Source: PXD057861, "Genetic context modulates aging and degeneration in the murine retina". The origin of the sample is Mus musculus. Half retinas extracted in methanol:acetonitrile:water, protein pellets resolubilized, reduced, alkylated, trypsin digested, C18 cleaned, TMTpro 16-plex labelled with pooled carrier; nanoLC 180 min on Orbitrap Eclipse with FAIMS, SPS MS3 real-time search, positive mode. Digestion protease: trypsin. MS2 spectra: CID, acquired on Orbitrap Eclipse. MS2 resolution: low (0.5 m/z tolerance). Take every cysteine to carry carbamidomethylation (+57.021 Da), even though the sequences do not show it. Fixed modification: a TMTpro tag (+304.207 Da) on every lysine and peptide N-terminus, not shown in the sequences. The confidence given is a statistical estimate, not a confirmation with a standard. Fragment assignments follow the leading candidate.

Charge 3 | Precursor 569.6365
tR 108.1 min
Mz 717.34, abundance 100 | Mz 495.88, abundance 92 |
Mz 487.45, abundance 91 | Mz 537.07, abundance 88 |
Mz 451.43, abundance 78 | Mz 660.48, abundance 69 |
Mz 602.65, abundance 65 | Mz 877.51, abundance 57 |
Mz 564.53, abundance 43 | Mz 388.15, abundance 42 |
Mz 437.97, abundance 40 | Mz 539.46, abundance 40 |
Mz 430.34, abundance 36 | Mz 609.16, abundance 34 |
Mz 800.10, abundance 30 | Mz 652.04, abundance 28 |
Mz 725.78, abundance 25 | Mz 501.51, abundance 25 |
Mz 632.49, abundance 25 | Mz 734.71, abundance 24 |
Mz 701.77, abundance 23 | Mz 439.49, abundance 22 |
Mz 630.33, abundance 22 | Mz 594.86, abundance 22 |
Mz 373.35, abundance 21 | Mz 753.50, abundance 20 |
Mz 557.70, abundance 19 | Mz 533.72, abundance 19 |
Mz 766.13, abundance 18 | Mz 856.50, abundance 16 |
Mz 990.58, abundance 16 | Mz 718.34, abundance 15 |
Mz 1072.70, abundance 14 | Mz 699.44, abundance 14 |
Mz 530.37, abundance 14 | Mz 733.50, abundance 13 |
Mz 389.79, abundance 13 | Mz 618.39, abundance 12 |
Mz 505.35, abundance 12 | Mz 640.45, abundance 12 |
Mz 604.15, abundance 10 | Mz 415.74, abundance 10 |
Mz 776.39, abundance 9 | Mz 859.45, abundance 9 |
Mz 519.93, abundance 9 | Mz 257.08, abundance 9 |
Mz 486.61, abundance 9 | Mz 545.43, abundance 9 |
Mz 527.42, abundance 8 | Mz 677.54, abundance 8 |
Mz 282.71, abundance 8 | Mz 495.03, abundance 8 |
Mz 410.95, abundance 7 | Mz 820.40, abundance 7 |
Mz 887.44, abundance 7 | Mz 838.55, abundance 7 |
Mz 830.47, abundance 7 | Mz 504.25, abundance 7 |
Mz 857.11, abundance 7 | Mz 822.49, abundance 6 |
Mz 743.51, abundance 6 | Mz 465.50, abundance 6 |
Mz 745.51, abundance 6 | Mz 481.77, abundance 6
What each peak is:
257.08	y2
388.15	y3
630.33	y5
717.34	y6
830.47	y7
415.74	y7^2
887.44	y8
545.43	y10^2
505.35	b2
618.39	b3
733.50	b4
820.40	b5
410.95	b5^2
877.51	b6
439.49	b6^2
990.58	b7
495.88	b7^2
539.46	b8^2
604.15	b9^2
660.48	b10^2
725.78	b11^2
776.39	b12^2
430.34	b6-H2O^2
530.37	b8-H2O^2
594.86	b9-H2O^2
718.34	y6 M+1
Likeliest peptide: TVLDSGISELMTH
Conf.: 0.99
Mods: only the fixed ones | Precursor error: -0.3 ppm | Backbone bonds with an ion: 11 of 12 | Protein: Alpha-crystallin A chain (Cryaa, P24622) | Location: 55-67 | Organism: Mus musculus | Precursor neutral mass: 1705.888 Da | Cleavage: one end was not made by the enzyme